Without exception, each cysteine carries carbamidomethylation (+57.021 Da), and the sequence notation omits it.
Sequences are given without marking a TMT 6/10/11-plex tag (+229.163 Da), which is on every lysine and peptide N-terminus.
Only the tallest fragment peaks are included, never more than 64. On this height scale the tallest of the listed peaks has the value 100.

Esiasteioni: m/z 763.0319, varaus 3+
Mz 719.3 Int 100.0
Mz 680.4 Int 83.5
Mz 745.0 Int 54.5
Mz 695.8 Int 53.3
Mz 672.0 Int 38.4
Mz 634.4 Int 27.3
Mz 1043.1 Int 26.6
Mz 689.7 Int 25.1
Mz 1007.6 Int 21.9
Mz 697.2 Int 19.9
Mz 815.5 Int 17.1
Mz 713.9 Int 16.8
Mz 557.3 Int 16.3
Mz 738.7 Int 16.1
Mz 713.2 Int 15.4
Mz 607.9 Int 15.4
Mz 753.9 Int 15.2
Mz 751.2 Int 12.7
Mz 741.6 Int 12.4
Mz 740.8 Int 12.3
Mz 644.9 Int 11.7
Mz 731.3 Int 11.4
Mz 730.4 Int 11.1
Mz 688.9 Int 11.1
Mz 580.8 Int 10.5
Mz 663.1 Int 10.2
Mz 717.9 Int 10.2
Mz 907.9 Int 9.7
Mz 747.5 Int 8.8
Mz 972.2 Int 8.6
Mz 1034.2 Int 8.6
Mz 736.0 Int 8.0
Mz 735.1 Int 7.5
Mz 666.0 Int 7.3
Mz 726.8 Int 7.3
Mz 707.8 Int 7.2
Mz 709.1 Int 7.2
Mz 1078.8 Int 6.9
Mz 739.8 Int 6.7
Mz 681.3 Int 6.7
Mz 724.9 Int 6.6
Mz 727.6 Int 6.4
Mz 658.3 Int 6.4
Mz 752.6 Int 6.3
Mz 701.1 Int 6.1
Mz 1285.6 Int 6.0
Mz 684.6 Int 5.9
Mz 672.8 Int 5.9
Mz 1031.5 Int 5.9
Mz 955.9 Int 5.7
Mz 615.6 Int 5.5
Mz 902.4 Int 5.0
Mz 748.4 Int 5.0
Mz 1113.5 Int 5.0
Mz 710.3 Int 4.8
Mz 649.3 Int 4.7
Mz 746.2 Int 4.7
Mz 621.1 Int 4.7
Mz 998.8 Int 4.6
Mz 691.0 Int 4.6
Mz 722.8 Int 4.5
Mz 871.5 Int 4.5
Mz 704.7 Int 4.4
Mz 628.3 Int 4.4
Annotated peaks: 658.3 = y(7), 1113.5 = b(8), 1285.6 = b(10) +TA, 815.5 = b(13)²⁺ +DQT, 907.9 = b(15)²⁺ +NA, 972.2 = b(16)²⁺ +Q, 1007.6 = b(17)²⁺ +A, 1043.1 = b(18)²⁺ +A, 634.4 = b(10)-H2O²⁺, 1034.2 = b(18)-H2O²⁺
Candidate peptides:
1. EGNPEEDITADQTNAQAAAL (tentative)

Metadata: The sample originates from Rattus norvegicus. Recorded for this sample: strain: Han Wistar (RjHan:WI); time: 12 weeks on diet; diet: CDAA and CSAA animals mixed in one TMT plex. Protein digestion was performed with trypsin. Mass spectrometer: Orbitrap Fusion Lumos. Fragmentation method: CID. Low-resolution MS/MS; allow 0.5 m/z on fragment masses.